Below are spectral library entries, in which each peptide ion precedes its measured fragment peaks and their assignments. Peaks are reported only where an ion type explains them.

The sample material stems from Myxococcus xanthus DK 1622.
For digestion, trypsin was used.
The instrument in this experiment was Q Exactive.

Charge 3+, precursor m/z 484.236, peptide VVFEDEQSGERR
101.071 <113> (immonium Q)
102.055 <54> (immonium E)
112.087 <51> (immonium R-NH3)
120.081 <394> (immonium F)
171.149 <875> (a2)
175.119 <261> (y1)
199.144 <243> (b2)
249.123 <119> (internal FE-CO)
277.118 <71> (internal FE)
331.219 <91> (y2)
366.690 <64> (y6++)
392.144 <41> (internal FED)
422.208 <54> (y7-H2O++)
431.212 <293> (y7++)
488.725 <192> (y8++)
553.247 <221> (y9++)
587.287 <58> (y5-NH3)
618.269 <51> (y10-NH3++)
626.781 <999> (y10++)
676.312 <197> (y11++)
959.416 <45> (y8-NH3)
Assignment confidence: 0.99

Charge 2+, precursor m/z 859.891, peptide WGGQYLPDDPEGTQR
136.076 <38> (immonium Y)
159.092 <210> (immonium W)
175.119 <61> (y1)
186.087 <71> (internal GQ)
243.109 <81> (internal GGQ)
244.108 <76> (b2)
249.160 <14> (internal YL-CO)
264.135 <15> (internal QY-CO)
277.155 <14> (internal YL)
292.129 <15> (internal QY)
301.129 <78> (b3)
303.176 <15> (y2)
328.114 <14> (internal PDD)
349.151 <60> (internal GQY)
401.193 <13> (a4)
405.213 <11> (internal QYL)
406.171 <90> (internal GGQY)
412.162 <103> (b4-NH3)
429.186 <97> (b4)
461.246 <110> (y4)
507.726 <32> (y9++)
575.224 <69> (b5-NH3)
592.250 <82> (b5)
677.341 <50> (a6)
687.341 <850> (y6)
705.337 <83> (b6)
802.369 <155> (y7)
996.434 <12> (y9-H2O)
997.423 <29> (y9-NH3)
1014.448 <999> (y9)
1127.530 <157> (y10)
1290.597 <116> (y11)
Assignment confidence: 0.99

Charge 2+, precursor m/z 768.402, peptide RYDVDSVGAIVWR
112.087 <103> (immonium R-NH3)
129.102 <131> (internal VG-CO)
136.076 <158> (immonium Y)
157.097 <42> (internal VG)
157.109 <67> (y1-H2O)
158.093 <123> (y1-NH3)
159.092 <240> (immonium W)
175.119 <593> (y1)
187.108 <45> (internal SV)
320.173 <48> (b2)
344.171 <189> (y2-NH3)
418.168 <43> (b3-NH3)
435.199 <521> (b3)
443.242 <47> (y3-NH3)
446.712 <109> (b8++)
482.227 <34> (b9++)
632.268 <62> (b5-NH3)
649.294 <604> (b5)
701.407 <41> (y6)
759.398 <108> (prec-H2O++)
759.888 <999> (prec-NH3++)
887.511 <544> (y8)
963.451 <196> (b9)
1002.531 <56> (y9)
1048.543 <46> (a10)
1076.530 <214> (b10)
1101.611 <343> (y10)
1175.607 <219> (b11)
1216.625 <63> (y11)
1333.691 <96> (a12)
1361.679 <64> (b12)
1379.692 <102> (y12)
Assignment confidence: 0.99

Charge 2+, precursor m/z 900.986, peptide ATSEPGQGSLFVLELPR
155.082 <262> (b2-H2O)
173.092 <195> (b2)
175.119 <539> (y1)
242.113 <474> (b3-H2O)
272.173 <519> (y2)
283.141 <440> (internal PGQ)
385.255 <328> (y3)
514.299 <209> (y4)
627.383 <441> (y5)
698.385 <208> (y13-NH3++)
706.898 <823> (y13++)
726.450 <218> (y6)
873.522 <440> (y7)
1073.633 <215> (y9)
1113.621 <256> (y10-NH3)
1130.659 <658> (y10)
1315.730 <305> (y12)
1412.796 <999> (y13)
Assignment confidence: 0.90

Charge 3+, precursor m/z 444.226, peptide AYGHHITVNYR
110.072 <440> (immonium H)
136.076 <999> (immonium Y)
158.092 <32> (y1-NH3)
167.093 <81> (internal GH-CO)
173.129 <42> (internal TV-CO)
175.119 <139> (y1)
187.144 <372> (internal IT-CO)
195.088 <247> (internal GH)
201.122 <29> (internal TV)
207.113 <526> (a2)
215.139 <52> (internal IT)
223.155 <110> (internal HI-CO)
235.107 <47> (b2)
251.150 <76> (internal HI)
275.125 <36> (internal HH)
321.156 <33> (y2-NH3)
332.146 <90> (internal GHH)
338.182 <44> (y2)
358.151 <77> (internal YGH)
435.199 <26> (y3-NH3)
451.745 <177> (y7++)
452.228 <136> (y3)
495.210 <35> (internal YGHH)
520.274 <47> (y8++)
538.250 <44> (a5)
548.785 <89> (y9++)
551.293 <126> (y4)
566.246 <58> (b5)
630.317 <57> (y10++)
652.341 <376> (y5)
765.425 <287> (y6)
902.484 <252> (y7)
Assignment confidence: 0.99